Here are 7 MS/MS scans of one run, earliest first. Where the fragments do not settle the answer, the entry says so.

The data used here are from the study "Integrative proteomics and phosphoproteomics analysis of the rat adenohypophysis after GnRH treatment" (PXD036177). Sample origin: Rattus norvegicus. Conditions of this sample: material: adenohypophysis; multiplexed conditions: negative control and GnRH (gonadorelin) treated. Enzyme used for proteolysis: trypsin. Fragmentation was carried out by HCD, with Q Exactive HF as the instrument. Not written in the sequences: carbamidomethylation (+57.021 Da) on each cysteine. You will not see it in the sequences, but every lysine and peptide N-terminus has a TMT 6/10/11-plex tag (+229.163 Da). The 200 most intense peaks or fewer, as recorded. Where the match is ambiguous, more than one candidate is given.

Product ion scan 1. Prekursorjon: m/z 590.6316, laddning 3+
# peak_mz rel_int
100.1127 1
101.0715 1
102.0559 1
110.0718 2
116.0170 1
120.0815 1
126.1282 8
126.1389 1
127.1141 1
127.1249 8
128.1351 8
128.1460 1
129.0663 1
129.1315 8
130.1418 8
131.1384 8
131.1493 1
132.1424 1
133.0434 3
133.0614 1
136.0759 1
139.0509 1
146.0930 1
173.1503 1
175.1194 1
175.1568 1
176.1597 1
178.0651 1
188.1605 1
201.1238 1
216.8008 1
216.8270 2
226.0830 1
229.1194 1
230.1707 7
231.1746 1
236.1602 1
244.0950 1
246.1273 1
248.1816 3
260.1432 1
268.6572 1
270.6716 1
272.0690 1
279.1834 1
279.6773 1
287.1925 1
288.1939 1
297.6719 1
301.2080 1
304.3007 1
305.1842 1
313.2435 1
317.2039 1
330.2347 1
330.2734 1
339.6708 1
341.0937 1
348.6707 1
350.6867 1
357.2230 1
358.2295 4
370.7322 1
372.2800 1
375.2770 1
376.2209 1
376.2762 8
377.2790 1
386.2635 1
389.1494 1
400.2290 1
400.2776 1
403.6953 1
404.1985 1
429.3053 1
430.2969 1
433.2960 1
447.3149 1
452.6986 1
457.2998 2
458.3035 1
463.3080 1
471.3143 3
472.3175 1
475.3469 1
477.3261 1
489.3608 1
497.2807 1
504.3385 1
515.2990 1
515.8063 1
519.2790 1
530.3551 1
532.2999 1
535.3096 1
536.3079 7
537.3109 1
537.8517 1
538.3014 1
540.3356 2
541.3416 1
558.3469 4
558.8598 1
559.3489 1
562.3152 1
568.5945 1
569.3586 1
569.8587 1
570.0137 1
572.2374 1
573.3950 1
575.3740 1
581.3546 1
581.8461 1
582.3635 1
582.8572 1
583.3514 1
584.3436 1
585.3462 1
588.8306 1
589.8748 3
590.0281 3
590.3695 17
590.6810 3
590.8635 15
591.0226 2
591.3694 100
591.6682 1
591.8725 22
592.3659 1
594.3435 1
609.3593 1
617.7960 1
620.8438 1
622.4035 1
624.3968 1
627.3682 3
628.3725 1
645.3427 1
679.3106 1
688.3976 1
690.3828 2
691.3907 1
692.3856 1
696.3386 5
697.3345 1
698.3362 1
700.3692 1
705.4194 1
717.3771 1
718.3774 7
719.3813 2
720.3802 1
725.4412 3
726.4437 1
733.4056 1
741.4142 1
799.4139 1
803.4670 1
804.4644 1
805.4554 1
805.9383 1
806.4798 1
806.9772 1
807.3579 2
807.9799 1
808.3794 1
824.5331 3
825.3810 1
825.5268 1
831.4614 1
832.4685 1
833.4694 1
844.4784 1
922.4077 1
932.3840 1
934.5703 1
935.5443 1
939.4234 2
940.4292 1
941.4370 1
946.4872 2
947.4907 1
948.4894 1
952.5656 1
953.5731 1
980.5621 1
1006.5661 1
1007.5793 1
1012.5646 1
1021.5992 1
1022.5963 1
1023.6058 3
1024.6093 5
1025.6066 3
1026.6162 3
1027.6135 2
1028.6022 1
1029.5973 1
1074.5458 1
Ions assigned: 376.2762 [y_1 +K], 536.3079 [y_2 +C], 268.6572 [y_2²⁺], 696.3386 [y_3 +C], 348.6707 [y_3²⁺], 939.4234 [y_5 +DQ], 287.1925 [b_1 +G], 400.2776 [b_2 +I], 471.3143 [b_3 +A], 558.3469 [b_4 +S], 718.3774 [b_5 +C], 831.4614 [b_6 +I], 946.4872 [b_7 +D], 1074.5458 [b_8 +Q], 519.2790 [y_2-NH3], 260.1432 [y_2-NH3²⁺], 679.3106 [y_3-NH3], 540.3356 [b_4-H2O], 700.3692 [b_5-H2O], 372.2800 [a_2], 530.3551 [a_4], 690.3828 [a_5], 803.4670 [a_6], 389.1494 [int(CID)], 101.0715 [imm(Q)], 133.0434 [imm(C(cam))], 230.1707 [cleaved tag], 126.1282 [reporter ion], 127.1249 [reporter ion], 128.1351 [reporter ion], 129.1315 [reporter ion], 130.1418 [reporter ion], 131.1384 [reporter ion], 131.1493 [reporter ion], 132.1424 [reporter ion M+1], 231.1746 [cleaved tag M+1], 377.2790 [y_1 M+1], 472.3175 [b_3 M+1], 537.3109 [y_2 M+1], 541.3416 [b_4-H2O M+1], 559.3489 [b_4 M+1], 691.3907 [a_5 M+1], 719.3813 [b_5 M+1], 720.3802 [b_5 M+2], 804.4644 [a_6 M+1], 832.4685 [b_6 M+1], 833.4694 [b_6 M+2], 940.4292 [y_5 M+1], 941.4370 [y_5 M+2], 947.4907 [b_7 M+1], 948.4894 [b_7 M+2]
ID: GIASCIDQCCK, firm
Modified residues: only the fixed ones
Species: Rattus norvegicus

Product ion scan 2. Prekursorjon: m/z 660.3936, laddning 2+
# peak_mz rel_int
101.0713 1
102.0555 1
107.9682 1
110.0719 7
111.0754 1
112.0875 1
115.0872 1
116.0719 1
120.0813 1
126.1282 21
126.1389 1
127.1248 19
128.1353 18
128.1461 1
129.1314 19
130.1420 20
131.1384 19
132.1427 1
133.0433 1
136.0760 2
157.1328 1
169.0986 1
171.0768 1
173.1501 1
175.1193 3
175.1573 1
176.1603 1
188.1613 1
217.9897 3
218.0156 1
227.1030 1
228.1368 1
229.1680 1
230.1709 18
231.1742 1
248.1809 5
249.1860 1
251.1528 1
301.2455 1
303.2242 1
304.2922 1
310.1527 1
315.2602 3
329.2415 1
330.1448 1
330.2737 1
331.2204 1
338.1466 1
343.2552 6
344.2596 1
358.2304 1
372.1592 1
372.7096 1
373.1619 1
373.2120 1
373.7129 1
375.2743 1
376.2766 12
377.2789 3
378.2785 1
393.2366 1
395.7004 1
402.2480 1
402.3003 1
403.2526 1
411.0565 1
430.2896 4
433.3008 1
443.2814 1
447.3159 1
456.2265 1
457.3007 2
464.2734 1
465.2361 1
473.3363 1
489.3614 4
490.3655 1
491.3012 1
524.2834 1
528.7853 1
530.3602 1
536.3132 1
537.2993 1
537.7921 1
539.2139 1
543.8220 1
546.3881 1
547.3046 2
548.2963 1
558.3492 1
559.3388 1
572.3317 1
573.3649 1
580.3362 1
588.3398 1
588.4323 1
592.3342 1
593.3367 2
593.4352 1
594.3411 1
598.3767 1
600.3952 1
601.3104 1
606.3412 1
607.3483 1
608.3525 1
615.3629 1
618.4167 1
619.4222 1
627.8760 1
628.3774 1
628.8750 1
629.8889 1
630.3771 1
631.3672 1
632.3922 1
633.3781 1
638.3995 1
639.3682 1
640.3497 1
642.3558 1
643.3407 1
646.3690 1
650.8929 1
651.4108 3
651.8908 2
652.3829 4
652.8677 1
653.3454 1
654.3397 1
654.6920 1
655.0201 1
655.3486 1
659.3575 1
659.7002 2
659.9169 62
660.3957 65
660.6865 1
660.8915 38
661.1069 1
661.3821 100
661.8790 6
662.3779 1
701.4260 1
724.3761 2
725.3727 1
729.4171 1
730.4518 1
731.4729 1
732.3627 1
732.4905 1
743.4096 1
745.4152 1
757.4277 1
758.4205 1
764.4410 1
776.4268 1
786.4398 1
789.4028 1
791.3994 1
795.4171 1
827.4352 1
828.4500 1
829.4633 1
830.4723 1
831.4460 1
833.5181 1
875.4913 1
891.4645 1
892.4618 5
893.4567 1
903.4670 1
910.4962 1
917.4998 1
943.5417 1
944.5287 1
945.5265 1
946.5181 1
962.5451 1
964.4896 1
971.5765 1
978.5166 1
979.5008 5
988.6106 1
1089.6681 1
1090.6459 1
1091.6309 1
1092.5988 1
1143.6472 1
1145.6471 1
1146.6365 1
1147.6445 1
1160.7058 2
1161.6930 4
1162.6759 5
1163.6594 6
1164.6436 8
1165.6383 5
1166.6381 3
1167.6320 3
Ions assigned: 376.2766 [y_1 +K], 489.3614 [y_2 +L], 588.4323 [y_3 +V], 833.5181 [y_5 +NM], 962.5451 [y_6 +E], 358.2304 [b_1 +Q], 601.3104 [b_3 +EN], 732.3627 [b_4 +M], 944.5287 [y_6-H2O], 651.8908 [precursor-NH3²⁺], 660.3957 [precursor²⁺], 101.0713 [imm(Q)], 102.0555 [imm(E)], 230.1709 [cleaved tag], 126.1282 [reporter ion], 127.1248 [reporter ion], 128.1353 [reporter ion], 129.1314 [reporter ion], 130.1420 [reporter ion], 131.1384 [reporter ion], 132.1427 [reporter ion M+1], 231.1742 [cleaved tag M+1], 377.2789 [y_1 M+1], 378.2785 [y_1 M+2], 490.3655 [y_2 M+1], 660.8915 [precursor²⁺ M+1], 945.5265 [y_6-H2O M+1]
ID: QENMVLK, good
Modified residues: only the fixed ones
Looks chimeric with: LSPAMGCK (2+), giving 430.2896 [b_2], 598.3767 [b_4], 724.3761 [y_4], 729.4171 [b_5], 786.4398 [b_6], 892.4618 [y_6], 979.5008 [y_7]

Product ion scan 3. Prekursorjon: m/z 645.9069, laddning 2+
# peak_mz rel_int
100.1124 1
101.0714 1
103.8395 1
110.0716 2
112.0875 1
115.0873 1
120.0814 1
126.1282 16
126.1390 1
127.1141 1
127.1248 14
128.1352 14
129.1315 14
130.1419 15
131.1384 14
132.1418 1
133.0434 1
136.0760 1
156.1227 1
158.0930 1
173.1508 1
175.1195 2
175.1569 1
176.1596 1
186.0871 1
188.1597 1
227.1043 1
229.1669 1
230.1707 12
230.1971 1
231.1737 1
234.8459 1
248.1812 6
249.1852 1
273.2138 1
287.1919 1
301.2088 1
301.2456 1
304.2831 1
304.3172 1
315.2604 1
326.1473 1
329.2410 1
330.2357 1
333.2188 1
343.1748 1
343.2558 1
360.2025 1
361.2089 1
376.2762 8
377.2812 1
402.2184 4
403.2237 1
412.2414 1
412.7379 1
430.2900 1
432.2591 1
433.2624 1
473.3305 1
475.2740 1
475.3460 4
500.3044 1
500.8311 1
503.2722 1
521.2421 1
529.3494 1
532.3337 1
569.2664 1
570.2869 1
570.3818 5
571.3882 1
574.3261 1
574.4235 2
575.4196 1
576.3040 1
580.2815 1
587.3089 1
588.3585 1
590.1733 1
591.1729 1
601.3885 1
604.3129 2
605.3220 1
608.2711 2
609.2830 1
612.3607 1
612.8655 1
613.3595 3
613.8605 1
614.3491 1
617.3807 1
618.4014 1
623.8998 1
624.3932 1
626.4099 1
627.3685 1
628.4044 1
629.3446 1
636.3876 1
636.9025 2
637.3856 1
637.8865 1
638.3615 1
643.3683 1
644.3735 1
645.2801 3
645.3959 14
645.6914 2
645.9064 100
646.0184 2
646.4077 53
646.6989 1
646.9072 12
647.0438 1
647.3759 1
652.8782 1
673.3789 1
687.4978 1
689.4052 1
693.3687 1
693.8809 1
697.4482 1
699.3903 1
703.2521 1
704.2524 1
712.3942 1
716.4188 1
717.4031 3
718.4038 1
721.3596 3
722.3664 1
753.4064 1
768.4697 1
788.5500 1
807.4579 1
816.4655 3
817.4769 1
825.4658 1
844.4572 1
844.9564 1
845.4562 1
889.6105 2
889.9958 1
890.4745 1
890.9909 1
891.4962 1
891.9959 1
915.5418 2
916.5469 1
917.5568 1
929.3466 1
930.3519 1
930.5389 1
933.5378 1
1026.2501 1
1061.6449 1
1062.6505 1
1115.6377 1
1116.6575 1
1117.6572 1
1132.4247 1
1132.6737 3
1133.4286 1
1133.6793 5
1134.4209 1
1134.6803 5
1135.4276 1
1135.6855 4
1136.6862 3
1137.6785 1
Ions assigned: 376.2762 [y_1 +K], 475.3460 [y_2 +V], 574.4235 [y_3 +V], 687.4978 [y_4 +I], 788.5500 [y_5 +T], 889.6105 [y_6 +T], 287.1919 [b_1 +G], 402.2184 [b_2 +D], 503.2722 [b_3 +T], 604.3129 [b_4 +T], 717.4031 [b_5 +I], 816.4655 [b_6 +V], 915.5418 [b_7 +V], 699.3903 [b_5-H2O], 475.2740 [a_3], 689.4052 [a_5], 636.9025 [precursor-H2O²⁺], 637.3856 [precursor-NH3²⁺], 645.9064 [precursor²⁺], 230.1707 [cleaved tag], 126.1282 [reporter ion], 127.1248 [reporter ion], 128.1352 [reporter ion], 129.1315 [reporter ion], 130.1419 [reporter ion], 131.1384 [reporter ion], 132.1418 [reporter ion M+1], 231.1737 [cleaved tag M+1], 377.2812 [y_1 M+1], 403.2237 [b_2 M+1], 605.3220 [b_4 M+1], 637.8865 [precursor-NH3²⁺ M+1], 646.4077 [precursor²⁺ M+1], 646.9072 [precursor²⁺ M+2], 718.4038 [b_5 M+1], 916.5469 [b_7 M+1], 917.5568 [b_7 M+2]
ID: GDTTIVVK, firm
Modified residues: only the fixed ones
Species: Rattus norvegicus

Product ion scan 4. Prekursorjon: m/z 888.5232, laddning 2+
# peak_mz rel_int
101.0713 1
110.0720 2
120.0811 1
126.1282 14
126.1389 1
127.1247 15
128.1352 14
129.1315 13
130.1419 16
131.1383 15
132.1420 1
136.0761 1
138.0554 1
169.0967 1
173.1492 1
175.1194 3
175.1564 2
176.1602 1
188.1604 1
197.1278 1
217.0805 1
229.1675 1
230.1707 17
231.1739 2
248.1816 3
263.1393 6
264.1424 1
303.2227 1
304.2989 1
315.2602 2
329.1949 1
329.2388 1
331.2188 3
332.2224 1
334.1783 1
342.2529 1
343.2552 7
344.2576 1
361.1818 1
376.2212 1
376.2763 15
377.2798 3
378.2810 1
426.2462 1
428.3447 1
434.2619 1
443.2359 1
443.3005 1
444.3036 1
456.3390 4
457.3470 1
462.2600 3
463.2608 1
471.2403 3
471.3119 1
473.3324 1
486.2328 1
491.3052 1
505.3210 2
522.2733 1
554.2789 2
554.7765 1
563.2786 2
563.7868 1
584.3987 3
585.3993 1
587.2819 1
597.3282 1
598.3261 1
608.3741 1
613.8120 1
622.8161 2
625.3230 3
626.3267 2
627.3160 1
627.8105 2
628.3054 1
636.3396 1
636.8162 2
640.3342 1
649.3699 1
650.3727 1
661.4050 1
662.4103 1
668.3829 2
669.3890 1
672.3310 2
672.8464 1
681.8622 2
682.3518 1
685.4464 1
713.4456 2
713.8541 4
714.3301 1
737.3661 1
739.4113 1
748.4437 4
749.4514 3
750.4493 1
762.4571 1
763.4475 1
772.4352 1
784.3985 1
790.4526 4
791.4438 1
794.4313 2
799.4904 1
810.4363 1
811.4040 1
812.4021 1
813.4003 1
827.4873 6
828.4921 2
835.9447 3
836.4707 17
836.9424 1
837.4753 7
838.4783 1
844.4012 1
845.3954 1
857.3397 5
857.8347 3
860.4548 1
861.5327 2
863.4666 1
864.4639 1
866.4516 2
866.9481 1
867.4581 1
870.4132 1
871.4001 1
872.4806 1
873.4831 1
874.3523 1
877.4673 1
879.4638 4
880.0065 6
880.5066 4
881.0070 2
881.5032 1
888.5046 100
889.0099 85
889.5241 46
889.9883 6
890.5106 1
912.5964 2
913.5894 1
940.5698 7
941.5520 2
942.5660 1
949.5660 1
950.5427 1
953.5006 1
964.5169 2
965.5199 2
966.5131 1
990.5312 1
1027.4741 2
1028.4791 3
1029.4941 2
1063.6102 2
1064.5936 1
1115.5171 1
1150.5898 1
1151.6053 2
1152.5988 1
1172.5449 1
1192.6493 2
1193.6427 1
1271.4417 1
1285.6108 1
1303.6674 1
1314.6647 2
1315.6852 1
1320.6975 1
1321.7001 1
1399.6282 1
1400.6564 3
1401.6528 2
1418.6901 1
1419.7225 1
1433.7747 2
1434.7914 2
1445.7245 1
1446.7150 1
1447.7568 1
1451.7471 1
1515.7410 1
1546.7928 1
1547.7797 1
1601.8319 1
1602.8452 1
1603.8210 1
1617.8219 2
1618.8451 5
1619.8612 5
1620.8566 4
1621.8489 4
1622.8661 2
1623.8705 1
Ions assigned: 376.2763 [y_1 +K], 505.3210 [y_2 +E], 668.3829 [y_3 +Y], 739.4113 [y_4 +A], 836.4707 [y_5 +P], 949.5660 [y_6 +I], 1063.6102 [y_7 +N], 1192.6493 [y_8 +E], 1320.6975 [y_9 +Q], 1433.7747 [y_10 +L], 343.2552 [b_1 +L], 456.3390 [b_2 +L], 584.3987 [b_3 +Q], 713.4456 [b_4 +E], 827.4873 [b_5 +N], 940.5698 [b_6 +I], 650.3727 [y_3-H2O], 1303.6674 [y_9-NH3], 315.2602 [a_1], 428.3447 [a_2], 685.4464 [a_4], 799.4904 [a_5], 880.0065 [precursor-NH3²⁺], 101.0713 [imm(Q)], 136.0761 [imm(Y)], 230.1707 [cleaved tag], 126.1282 [reporter ion], 127.1247 [reporter ion], 128.1352 [reporter ion], 129.1315 [reporter ion], 130.1419 [reporter ion], 131.1383 [reporter ion], 132.1420 [reporter ion M+1], 231.1739 [cleaved tag M+1], 344.2576 [b_1 M+1], 377.2798 [y_1 M+1], 378.2810 [y_1 M+2], 457.3470 [b_2 M+1], 585.3993 [b_3 M+1], 669.3890 [y_3 M+1], 828.4921 [b_5 M+1], 837.4753 [y_5 M+1], 838.4783 [y_5 M+2], 880.5066 [precursor-NH3²⁺ M+1], 881.0070 [precursor-NH3²⁺ M+2], 881.5032 [precursor-NH3²⁺ M+3], 1193.6427 [y_8 M+1], 1321.7001 [y_9 M+1]
ID: LLQENIPAYEK, firm
Modified residues: only the fixed ones
Species: Rattus norvegicus

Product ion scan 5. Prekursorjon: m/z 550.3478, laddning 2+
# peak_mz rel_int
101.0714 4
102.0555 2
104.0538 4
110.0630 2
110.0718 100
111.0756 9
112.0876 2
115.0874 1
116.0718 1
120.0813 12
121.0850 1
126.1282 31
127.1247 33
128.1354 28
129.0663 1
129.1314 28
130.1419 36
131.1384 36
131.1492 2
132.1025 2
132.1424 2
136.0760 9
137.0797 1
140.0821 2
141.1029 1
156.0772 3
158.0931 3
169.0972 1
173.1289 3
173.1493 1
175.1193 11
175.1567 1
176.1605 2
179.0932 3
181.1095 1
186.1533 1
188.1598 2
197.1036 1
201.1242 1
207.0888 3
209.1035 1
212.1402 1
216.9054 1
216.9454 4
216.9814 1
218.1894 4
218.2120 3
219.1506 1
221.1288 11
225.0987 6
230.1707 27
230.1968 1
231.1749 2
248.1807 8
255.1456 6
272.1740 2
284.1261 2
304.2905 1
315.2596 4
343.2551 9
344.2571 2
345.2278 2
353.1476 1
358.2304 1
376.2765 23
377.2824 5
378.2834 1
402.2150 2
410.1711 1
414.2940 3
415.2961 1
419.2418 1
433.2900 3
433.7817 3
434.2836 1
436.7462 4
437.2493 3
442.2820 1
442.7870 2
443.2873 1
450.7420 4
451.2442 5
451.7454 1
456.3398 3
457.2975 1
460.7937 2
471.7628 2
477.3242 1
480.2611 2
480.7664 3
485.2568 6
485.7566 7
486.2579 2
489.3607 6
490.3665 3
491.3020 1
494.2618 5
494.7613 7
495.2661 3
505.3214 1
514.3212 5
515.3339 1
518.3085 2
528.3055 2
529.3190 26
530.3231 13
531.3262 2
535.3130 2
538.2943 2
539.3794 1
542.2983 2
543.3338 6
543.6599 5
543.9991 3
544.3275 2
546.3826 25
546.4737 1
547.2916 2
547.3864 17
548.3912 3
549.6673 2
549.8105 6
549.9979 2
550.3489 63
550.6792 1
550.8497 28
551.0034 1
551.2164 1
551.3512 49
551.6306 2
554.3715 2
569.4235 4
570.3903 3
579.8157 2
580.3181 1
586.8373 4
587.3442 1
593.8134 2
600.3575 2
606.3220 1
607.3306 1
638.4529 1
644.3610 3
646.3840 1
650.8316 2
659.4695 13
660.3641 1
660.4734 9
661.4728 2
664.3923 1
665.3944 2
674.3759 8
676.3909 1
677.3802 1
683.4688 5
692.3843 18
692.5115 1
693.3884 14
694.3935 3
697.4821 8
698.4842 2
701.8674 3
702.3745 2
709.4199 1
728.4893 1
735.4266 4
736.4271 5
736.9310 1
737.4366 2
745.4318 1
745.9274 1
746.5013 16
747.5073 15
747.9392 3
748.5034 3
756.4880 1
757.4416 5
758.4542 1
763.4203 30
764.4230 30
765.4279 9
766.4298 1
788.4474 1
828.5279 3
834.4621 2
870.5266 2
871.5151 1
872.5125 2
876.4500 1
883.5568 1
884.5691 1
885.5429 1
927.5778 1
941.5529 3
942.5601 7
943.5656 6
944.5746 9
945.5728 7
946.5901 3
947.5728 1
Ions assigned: 175.1193 [y_1 +R], 272.1740 [y_2 +P], 644.3610 [y_5 +LQM], 757.4416 [y_6 +I], 343.2551 [b_1 +L], 456.3398 [b_2 +I], 569.4235 [b_3 +L], 697.4821 [b_4 +Q], 828.5279 [b_5 +M], 158.0931 [y_1-NH3], 255.1456 [y_2-NH3], 315.2596 [a_1], 550.3489 [precursor²⁺], 101.0714 [imm(Q)], 104.0538 [imm(M)], 112.0876 [imm(R-NH3)], 230.1707 [cleaved tag], 126.1282 [reporter ion], 127.1247 [reporter ion], 128.1354 [reporter ion], 129.1314 [reporter ion], 130.1419 [reporter ion], 131.1384 [reporter ion], 131.1492 [reporter ion], 132.1424 [reporter ion M+1], 231.1749 [cleaved tag M+1], 344.2571 [b_1 M+1], 550.8497 [precursor²⁺ M+1], 698.4842 [b_4 M+1]
ID: LILQMPR, fair; LIIQMPR, speculative
I/L variants: identical fragment masses.

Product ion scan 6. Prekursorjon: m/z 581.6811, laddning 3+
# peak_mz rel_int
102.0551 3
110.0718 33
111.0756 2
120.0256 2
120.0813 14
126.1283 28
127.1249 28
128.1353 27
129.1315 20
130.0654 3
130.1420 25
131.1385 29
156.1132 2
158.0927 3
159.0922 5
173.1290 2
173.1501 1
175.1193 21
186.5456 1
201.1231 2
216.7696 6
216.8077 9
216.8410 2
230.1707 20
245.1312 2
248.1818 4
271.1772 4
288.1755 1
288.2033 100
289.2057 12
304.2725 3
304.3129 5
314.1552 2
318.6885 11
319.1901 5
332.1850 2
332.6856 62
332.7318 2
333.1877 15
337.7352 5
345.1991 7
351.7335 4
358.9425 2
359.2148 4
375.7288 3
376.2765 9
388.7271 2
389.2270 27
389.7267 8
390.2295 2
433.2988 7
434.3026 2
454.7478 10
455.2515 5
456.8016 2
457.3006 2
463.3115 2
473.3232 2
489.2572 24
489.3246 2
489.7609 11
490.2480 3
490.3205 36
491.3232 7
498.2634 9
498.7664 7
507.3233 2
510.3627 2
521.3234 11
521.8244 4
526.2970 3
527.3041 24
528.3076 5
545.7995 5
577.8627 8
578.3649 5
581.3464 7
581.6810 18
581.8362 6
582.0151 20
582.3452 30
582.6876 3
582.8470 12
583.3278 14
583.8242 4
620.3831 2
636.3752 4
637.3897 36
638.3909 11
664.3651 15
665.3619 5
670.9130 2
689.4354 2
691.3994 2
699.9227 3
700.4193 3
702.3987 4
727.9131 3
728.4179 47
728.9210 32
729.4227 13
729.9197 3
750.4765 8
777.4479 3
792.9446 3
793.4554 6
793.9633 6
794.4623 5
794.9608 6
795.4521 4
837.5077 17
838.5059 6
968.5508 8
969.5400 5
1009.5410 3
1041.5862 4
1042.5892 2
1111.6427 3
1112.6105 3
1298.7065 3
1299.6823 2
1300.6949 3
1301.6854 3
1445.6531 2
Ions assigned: 175.1193 [y_1 +R], 288.2033 [y_2 +I], 702.3987 [y_5 +LWD], 1041.5862 [y_8 +PLE], 699.9227 [y_9²⁺ +K], 345.1991 [b_1 +D], 351.7335 [b_2²⁺ +K], 456.8016 [b_4²⁺ +PL], 521.3234 [b_5²⁺ +E], 577.8627 [b_6²⁺ +L], 670.9130 [b_7²⁺ +W], 728.4179 [b_8²⁺ +D], 158.0927 [y_1-NH3], 271.1772 [y_2-NH3], 691.3994 [y_9-NH3²⁺], 581.6810 [precursor³⁺], 102.0551 [imm(E)], 159.0922 [imm(W)], 230.1707 [cleaved tag], 126.1283 [reporter ion], 127.1249 [reporter ion], 128.1353 [reporter ion], 129.1315 [reporter ion], 130.1420 [reporter ion], 131.1385 [reporter ion], 289.2057 [y_2 M+1], 457.3006 [b_4²⁺ M+1], 521.8244 [b_5²⁺ M+1], 578.3649 [b_6²⁺ M+1], 582.0151 [precursor³⁺ M+1], 582.3452 [precursor³⁺ M+2], 700.4193 [y_9²⁺ M+1], 728.9210 [b_8²⁺ M+1], 729.4227 [b_8²⁺ M+2], 729.9197 [b_8²⁺ M+3], 1042.5892 [y_8 M+1]
ID: DKPLELWDIR, firm
Modified residues: only the fixed ones

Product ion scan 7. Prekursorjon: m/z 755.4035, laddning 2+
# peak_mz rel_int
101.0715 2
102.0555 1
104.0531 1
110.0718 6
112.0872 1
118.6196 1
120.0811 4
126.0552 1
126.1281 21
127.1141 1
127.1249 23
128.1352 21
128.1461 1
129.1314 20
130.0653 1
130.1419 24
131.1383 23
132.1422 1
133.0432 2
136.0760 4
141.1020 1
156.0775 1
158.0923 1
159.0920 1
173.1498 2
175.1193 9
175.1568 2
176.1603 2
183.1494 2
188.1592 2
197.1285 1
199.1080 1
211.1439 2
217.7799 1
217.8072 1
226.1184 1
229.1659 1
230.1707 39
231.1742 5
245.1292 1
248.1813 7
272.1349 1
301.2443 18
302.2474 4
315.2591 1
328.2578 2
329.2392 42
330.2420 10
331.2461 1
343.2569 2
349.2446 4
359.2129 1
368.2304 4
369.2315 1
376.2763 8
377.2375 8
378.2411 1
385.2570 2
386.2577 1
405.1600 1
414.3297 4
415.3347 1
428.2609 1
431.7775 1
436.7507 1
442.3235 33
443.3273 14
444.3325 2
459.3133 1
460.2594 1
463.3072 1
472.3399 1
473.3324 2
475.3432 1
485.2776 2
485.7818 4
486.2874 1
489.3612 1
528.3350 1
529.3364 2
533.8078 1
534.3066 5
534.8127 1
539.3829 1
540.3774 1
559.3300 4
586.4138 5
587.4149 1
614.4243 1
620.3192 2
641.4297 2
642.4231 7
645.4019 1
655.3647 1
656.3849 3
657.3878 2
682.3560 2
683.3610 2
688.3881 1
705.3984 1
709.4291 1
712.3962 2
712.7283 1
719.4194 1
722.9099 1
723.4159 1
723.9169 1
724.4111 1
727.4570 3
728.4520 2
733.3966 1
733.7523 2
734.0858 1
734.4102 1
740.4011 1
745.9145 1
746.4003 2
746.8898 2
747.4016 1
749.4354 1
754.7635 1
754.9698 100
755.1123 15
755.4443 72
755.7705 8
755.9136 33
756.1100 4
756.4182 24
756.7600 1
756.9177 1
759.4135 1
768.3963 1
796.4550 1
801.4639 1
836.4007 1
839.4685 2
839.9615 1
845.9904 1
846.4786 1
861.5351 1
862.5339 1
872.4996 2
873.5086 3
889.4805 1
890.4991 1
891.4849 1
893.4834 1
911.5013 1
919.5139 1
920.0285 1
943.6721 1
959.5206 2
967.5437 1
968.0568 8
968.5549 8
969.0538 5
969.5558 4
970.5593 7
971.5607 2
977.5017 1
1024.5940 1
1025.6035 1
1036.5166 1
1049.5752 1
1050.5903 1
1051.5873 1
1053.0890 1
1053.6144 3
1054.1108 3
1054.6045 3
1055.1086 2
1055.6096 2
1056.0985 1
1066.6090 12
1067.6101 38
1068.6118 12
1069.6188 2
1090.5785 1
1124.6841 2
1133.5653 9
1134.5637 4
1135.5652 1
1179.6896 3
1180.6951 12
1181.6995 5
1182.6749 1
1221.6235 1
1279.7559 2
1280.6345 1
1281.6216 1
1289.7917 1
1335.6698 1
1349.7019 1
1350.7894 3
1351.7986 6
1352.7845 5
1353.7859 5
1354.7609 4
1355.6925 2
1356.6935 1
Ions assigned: 175.1193 [y_1 +R], 620.3192 [y_5], 836.4007 [y_7 +SE], 1036.5166 [y_9 +SI], 1133.5653 [y_10 +P], 377.2375 [b_1 +F], 890.4991 [b_6], 977.5017 [b_7 +S], 1090.5785 [b_8 +L], 1221.6235 [b_9 +M], 1335.6698 [b_10 +N], 158.0923 [y_1-NH3], 272.1349 [y_2-NH3], 656.3849 [b_4-H2O], 959.5206 [b_7-H2O], 349.2446 [a_1], 746.4003 [precursor-H2O²⁺], 746.8898 [precursor-NH3²⁺], 102.0555 [imm(E)], 104.0531 [imm(M)], 112.0872 [imm(R-NH3)], 120.0811 [imm(F)], 230.1707 [cleaved tag], 126.1281 [reporter ion], 127.1249 [reporter ion], 128.1352 [reporter ion], 129.1314 [reporter ion], 130.1419 [reporter ion], 131.1383 [reporter ion], 132.1422 [reporter ion M+1], 231.1742 [cleaved tag M+1], 378.2411 [b_1 M+1], 657.3878 [b_4-H2O M+1], 1134.5637 [y_10 M+1], 1135.5652 [y_10 M+2]
ID: FPSISESLMNR, good
Modified residues: only the fixed ones
Species: Rattus norvegicus
Looks chimeric with: VLPPPAGYVPIR (2+), giving 385.2570 [y_3], 442.3235 [b_2], 861.5351 [b_7], 872.4996 [y_8], 969.5558 [y_9], 1066.6090 [y_10], 1179.6896 [y_11]